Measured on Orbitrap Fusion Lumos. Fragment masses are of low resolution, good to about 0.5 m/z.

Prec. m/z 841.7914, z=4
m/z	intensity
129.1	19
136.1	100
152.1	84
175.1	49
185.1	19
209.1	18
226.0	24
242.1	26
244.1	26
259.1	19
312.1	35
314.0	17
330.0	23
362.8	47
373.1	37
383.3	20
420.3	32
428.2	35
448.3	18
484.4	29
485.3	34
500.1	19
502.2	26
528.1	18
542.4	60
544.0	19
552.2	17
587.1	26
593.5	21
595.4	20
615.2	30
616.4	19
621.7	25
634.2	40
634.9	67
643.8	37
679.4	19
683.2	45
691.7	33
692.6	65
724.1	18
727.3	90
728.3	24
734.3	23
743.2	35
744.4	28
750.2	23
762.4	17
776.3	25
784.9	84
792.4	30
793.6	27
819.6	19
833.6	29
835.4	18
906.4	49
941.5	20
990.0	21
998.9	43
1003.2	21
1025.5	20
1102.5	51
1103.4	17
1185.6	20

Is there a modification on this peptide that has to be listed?
Yes, this peptide carries phosphorylation on S8, phosphorylation on S12 and phosphorylation on S18.

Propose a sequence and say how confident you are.
DKEEIFGS(ph)DADS(ph)EDDADS(ph)DDEDRGQAHR
Estimated confidence: 99%
Alternatives: -

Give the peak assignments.
y1+ = 175.1, y2+ = 312.1, y3+ = 383.3, y6+ = 724.1, y6++ = 362.8, y7++ = 420.3, y11++ = 683.2, y13++ = 776.3, y14++ = 833.6, b2+ = 244.1, b3+ = 373.1, b4+ = 502.2, b5+ = 615.2, b6+ = 762.4, b13++ = 792.4, y14-H3PO4++ = 784.9, b2-H2O+ = 226.0, b9-H3PO4+ = 1003.2, b11-H3PO4++ = 595.4, b13-H3PO4++ = 743.2, a6+ = 734.3

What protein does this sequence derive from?
RNA polymerase II-associated factor 1 homolog (Paf1, Q8K2T8), residues 449 to 476.

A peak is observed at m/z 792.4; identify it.
The identity of the m/z 792.4 peak is b13++: the first 13 residues (DKEEIFGSDADSE), charge 2+.